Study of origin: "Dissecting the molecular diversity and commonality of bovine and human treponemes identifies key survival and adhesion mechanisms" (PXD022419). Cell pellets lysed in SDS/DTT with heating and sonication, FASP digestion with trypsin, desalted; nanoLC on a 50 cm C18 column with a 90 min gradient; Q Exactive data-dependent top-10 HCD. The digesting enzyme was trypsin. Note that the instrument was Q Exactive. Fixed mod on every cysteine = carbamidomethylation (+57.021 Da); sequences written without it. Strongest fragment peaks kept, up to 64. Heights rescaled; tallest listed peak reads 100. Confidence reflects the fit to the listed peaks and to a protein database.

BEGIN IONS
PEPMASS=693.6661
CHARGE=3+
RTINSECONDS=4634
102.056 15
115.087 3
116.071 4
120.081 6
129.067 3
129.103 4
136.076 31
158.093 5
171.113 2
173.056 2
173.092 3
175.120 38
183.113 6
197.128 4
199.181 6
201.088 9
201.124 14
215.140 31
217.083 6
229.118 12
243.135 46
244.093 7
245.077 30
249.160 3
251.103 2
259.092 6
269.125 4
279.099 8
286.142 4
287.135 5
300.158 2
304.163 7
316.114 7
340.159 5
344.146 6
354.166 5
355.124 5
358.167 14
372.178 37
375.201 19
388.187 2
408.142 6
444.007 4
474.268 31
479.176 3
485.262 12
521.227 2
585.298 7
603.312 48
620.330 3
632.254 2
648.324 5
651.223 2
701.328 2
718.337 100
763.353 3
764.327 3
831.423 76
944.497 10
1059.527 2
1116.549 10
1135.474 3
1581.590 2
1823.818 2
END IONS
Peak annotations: 102.056 (immonium E) | 129.067 (int. AG) | 136.076 (immonium Y) | 158.093 (y1-NH3) | 171.113 (int. VA) | 173.056 (int. GD) | 173.092 (int. EA-CO) | 175.120 (y1) | 201.088 (int. EA) | 201.124 (int. DI-CO) | 215.140 (a2) | 217.083 (int. DE-CO) | 229.118 (int. DI) | 243.135 (b2) | 244.093 (int. AGD) | 245.077 (int. DE) | 251.103 (int. YD-CO) | 259.092 (int. EE) | 279.099 (int. YD) | 286.142 (int. GDI) | 287.135 (y2-NH3) | 300.158 (int. EVA) | 304.163 (y2) | 316.114 (int. DEA) | 344.146 (int. DEV) | 354.166 (b3-H2O) | 372.178 (b3) | 375.201 (y3) | 408.142 (int. YDE) | 474.268 (y4) | 479.176 (int. YDEA) | 485.262 (b4) | 521.227 (int. ELYD) | 585.298 (y5-H2O) | 603.312 (y5) | 620.330 (a5) | 648.324 (b5) | 718.337 (y6) | 763.353 (b6) | 831.423 (y7) | 944.497 (y8) | 1059.527 (y9) | 1116.549 (y10) | 1135.474 (b10)
Ranking:
  LEELYDEAGDILDEVAER (very strong, 99%)
Modifications: none
Formula: C89H139N21O36
Monoisotopic mass: 2077.9692 Da
Intensity explained: 89%
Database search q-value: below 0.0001
From protein: Ferritin/DPS domain-containing protein (HMPREF9195_00594, A0AA87NTL7)
Protein positions: 42-59
Neutral mass: 2077.976 Da
Order not shown by the fragments: L1-E2, E7-A8